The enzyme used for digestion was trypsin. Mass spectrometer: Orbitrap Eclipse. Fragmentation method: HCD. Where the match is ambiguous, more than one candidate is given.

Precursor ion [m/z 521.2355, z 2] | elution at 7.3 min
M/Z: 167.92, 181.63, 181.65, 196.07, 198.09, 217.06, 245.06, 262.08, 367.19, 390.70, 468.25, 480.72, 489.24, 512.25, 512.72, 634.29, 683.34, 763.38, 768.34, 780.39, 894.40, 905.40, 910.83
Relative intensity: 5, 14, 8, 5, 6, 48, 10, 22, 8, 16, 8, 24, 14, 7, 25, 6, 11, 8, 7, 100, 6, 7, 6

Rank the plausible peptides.
1. M(+15.99)NPNTTGYK, 0.99

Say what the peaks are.
367.19 -> y3; 468.25 -> y4; 683.34 -> y6; 780.39 -> y7; 390.70 -> y7++; 262.08 -> b2; 198.09 -> b2-CH4SO; 245.06 -> b2-NH3; 489.24 -> precursor-CH4SO++; 512.72 -> precursor-NH3++